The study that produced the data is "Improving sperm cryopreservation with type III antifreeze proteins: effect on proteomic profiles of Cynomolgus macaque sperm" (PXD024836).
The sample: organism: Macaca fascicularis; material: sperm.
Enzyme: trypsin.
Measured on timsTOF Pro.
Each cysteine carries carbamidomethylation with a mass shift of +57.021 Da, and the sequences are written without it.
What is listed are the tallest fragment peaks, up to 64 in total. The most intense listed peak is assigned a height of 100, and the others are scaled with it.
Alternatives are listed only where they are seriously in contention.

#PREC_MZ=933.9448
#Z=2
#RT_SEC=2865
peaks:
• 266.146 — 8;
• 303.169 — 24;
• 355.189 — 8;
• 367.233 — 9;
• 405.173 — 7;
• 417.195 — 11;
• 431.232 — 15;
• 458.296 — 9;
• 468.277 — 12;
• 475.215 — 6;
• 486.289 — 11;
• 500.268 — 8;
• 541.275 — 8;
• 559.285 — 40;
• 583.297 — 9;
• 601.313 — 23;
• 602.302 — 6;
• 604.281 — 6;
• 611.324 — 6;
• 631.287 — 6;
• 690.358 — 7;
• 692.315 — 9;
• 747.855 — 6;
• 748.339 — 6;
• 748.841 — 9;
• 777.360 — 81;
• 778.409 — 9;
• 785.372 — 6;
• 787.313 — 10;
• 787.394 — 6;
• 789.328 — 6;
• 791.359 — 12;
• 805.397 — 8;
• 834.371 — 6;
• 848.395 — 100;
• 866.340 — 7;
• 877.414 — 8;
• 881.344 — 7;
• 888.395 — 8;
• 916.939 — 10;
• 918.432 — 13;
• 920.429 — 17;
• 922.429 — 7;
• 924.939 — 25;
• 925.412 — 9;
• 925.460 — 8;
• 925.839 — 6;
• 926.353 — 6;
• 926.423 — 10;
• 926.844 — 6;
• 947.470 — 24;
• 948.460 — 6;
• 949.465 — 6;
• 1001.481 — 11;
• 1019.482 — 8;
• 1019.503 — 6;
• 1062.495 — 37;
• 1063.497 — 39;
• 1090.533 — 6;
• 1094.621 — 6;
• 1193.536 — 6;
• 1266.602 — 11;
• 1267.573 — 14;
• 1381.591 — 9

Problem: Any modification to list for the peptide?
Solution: No modifications to list.

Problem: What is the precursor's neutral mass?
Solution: 1865.875 Da, calculated as (m/z − 1.00728) × 2.

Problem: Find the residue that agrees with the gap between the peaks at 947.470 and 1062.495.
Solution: Gap: 115.025 | Match: aspartate (D) | Residue mass: 115.027

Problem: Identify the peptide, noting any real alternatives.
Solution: IATSLDGFDVASMQQQR
Probability: 99%

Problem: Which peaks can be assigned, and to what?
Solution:
ion	m/z
y2	303.169
b4-H2O	355.189
int TSLD	417.195
y3	431.232
a5	458.296
b5-H2O	468.277
b5	486.289
y4	559.285
b6-H2O	583.297
b6	601.313
y13^2+	747.855
y6	777.360
b8-H2O	787.394
y14^2+	791.359
b8	805.397
y7	848.395
y16^2+	877.414
b9	920.429
p-H2O^2+	924.939
y8	947.470
b10-H2O	1001.481
b10	1019.503
y9	1062.495
y9 13C	1063.497
b11	1090.533
y11	1266.602
y12	1381.591

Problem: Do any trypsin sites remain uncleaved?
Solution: None present.

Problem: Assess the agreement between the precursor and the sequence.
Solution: That is an error of -10.2 ppm, since the calculated m/z is 933.9544.

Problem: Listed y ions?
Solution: y2, y3, y4, y6, y7, y8, y9, y11, y12, y13, y14 and y16.